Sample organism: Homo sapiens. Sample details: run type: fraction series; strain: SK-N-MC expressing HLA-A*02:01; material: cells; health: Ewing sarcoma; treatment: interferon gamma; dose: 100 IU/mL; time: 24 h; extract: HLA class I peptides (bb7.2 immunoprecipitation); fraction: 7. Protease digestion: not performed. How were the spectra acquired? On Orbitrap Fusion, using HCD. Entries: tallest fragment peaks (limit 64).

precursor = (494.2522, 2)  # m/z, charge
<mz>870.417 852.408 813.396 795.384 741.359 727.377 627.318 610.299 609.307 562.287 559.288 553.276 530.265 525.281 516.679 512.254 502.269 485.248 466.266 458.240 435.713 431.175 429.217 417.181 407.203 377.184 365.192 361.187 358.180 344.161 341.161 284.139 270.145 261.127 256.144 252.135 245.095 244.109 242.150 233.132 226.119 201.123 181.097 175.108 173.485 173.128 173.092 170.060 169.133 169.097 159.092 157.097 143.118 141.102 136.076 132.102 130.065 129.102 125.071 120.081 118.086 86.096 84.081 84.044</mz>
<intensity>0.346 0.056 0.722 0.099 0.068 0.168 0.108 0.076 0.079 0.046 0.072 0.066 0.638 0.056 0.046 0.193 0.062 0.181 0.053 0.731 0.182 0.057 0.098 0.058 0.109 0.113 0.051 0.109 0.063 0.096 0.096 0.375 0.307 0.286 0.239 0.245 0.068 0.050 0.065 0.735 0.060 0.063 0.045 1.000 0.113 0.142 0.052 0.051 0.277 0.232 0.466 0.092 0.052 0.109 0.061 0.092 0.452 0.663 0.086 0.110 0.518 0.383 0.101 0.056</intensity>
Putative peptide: M(+15.99)LPATPWGV
Conf.: 99%
Also possible: none found
Modified residues: oxidation on M1; Calculated monoisotopic mass: 986.4895 Da; Mass error: +0.3 ppm; Explained intensity: 73%; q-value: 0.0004; Protein: Bifunctional methylenetetrahydrofolate dehydrogenase/cyclohydrolase, mitochondrial (MTHFD2, P13995); Position in protein: 172-180; Stretches of unproven order: M1-L2
Annotation: y(2) 175.108 | a(2) 233.132 | y(4) 458.240 | b(7) 813.396 | b(5) 530.265 | y(1) 118.086 | immonium W 159.092 | immonium L/I 86.096 | int PW 284.139 | b(8) 870.417 | int PAT 270.145 | b(2) 261.127 | int PAT-18 252.135 | int PW-28 256.144 | int PA 169.097 | b(5)-18 512.254 | p-18^2+ 485.248 | y(7) 727.377 | y(3) 361.187 | int PA-28 141.102 | b(6) 627.318 | b(7)-18 795.384 | b(4) 429.217 | int PWG 341.161 | y(2)-18 157.097 | b(6)-18 609.307 | int PATPWG 610.299 | y(5) 559.288 | int PATPW 553.276 | b(3) 358.180 | a(5) 502.269 | b(8)-18 852.408 | b(5)-64 466.266 | int AT 173.092 | int WG 244.109